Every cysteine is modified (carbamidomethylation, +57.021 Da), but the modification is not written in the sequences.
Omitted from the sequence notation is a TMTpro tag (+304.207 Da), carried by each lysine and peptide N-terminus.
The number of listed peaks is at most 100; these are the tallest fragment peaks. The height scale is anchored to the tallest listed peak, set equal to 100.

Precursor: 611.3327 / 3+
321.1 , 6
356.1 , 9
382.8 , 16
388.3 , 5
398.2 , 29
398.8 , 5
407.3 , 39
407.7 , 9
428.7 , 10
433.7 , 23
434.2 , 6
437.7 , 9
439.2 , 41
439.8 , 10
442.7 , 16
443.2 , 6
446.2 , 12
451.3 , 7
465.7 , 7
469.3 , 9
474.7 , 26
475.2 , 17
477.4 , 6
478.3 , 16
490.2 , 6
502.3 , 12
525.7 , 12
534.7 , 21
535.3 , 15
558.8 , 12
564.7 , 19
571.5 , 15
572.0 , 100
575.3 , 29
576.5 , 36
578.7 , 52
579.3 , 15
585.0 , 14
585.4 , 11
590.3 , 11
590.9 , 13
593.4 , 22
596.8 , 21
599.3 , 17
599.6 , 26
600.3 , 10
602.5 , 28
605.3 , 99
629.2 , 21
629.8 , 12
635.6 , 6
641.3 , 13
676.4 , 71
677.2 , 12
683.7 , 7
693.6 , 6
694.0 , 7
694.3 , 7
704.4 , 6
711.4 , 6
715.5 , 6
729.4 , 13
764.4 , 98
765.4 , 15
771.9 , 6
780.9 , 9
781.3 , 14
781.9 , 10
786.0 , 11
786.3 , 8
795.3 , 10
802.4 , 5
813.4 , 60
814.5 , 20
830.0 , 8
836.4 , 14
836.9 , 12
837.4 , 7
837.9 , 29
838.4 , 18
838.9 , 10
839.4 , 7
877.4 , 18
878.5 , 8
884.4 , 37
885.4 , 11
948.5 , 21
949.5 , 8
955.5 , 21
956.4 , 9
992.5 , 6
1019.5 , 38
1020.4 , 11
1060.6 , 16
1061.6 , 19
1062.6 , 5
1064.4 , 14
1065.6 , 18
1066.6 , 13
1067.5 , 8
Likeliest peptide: TATGELAAHTEALSR (99%)
Calculated monoisotopic mass: 1830.9760 Da
Matched intensity: 48%
Precursor neutral mass: 1830.976 Da
Stretches of unproven order: T1-A2, T3-G4, S14-R15
Fragment ions:
mz,ion
605.3,precursor-H2O³⁺
764.4,b5
676.4,y6
813.4,y7
578.7,b9²⁺
439.2,b6²⁺
407.3,y7²⁺
1019.5,b8
884.4,y8
575.3,y5
474.7,b7²⁺
955.5,y9
948.5,b7
534.7,y10²⁺
814.5,y7 isotope
877.4,b6
599.3,y11²⁺
478.3,y9²⁺
442.7,y8²⁺
765.4,b5 isotope
729.4,b12²⁺
677.2,y6 isotope
446.2,y4
1020.4,b8 isotope
885.4,y8 isotope
786.0,b13²⁺
956.4,y9 isotope
949.5,b7 isotope
878.5,b6 isotope
694.0,b11²⁺
477.4,b2

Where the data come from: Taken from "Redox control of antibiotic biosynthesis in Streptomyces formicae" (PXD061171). organism=Streptomyces formicae. Experimental condition: material: whole-cell biomass; medium: SFM agar; time: 5 days growth. Peptides were generated by digestion with trypsin. Tandem mass spectra were obtained on Orbitrap Eclipse by means of CID fragmentation. Expect fragment mass errors of up to 0.5 m/z.